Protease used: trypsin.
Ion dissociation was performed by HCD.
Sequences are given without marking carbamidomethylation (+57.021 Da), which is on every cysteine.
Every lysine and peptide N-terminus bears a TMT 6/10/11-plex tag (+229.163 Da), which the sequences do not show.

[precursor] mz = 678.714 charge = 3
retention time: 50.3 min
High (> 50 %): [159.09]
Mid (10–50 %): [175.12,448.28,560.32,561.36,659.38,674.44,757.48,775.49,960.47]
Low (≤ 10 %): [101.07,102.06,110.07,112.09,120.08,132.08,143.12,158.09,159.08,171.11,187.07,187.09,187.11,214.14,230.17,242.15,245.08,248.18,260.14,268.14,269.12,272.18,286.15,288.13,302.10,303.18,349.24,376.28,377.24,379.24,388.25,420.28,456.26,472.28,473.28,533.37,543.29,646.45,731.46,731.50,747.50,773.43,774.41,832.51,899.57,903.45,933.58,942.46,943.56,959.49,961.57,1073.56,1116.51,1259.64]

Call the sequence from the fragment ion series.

For the precursor at m/z 678.714 in charge state 3+, the neutral mass is 2033.120 Da.

y series from the C-terminal end, starting value H2O + H+ (19.018):
y1 175.12: +156.10 = R
y2 303.18: +128.06 = Q
y4 473.28: +170.10 = perhaps A + V, or G + L/I (order unknown)
y5 560.32: +87.04 = S
y6 659.38: +99.06 = V
y7 774.41: +115.03 = tentatively D
y8 903.45: +129.04 = E
y9 960.47: +57.02 = G
y10 1073.56: +113.09 = L/I
y11 1259.64: +186.08 = W
What remains between the final y ion and the whole peptide (MH+)? 774.49 = a gap (residues unknown)

b series, N-terminal residue first, counted from a proton (1.007):
b1 377.24: +376.23 = F with the terminal +229.16
b2 448.28: +71.04 = A
b3 561.36: +113.08 = L/I
b4 674.44: +113.08 = L/I
b5 775.49: +101.05 = T
b6 961.57: +186.08 = W

Partial sequence: FALLTWLGE<gap 115.03>VS<gap 170.10>QR. Each L may be isoleucine.

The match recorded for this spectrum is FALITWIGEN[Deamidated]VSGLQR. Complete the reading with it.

115.03: N[Deamidated], 115.027 by calculation
170.10: GL, 170.106 by calculation
The whole peptide comes to 2033.115 Da, against 2033.120 measured.

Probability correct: 99%
Matched peaks: imm Q (101.07) | imm E (102.06) | imm R-NH3 (112.09) | imm F (120.08) | int IG-CO (143.12) | y1-NH3 (158.09) | int GE-CO (159.08) | imm W (159.09) | int IG (171.11) | y1 (175.12) | int GE (187.07) | int VS (187.11) | cleaved tag (230.17) | int LQ (242.15) | int EN[Deamidated] (245.08) | int TW-CO (260.14) | y2-NH3 (286.15) | int TW (288.13) | int GEN[Deamidated] (302.10) | y2 (303.18) | a1 (349.24) | b1 (377.24) | a2 (420.28) | b2 (448.28) | y4-NH3 (456.26) | y4 (473.28) | a3 (533.37) | y5-NH3 (543.29) | y5 (560.32) | b3 (561.36) | a4 (646.45) | y6 (659.38) | b4 (674.44) | a5 (747.50) | b5-H2O (757.48) | y7 (774.41) | b5 (775.49) | y8 (903.45) | a6 (933.58) | y9-H2O (942.46) | b6-H2O (943.56) | y9 (960.47) | b6 (961.57) | y10 (1073.56) | y11 (1259.64)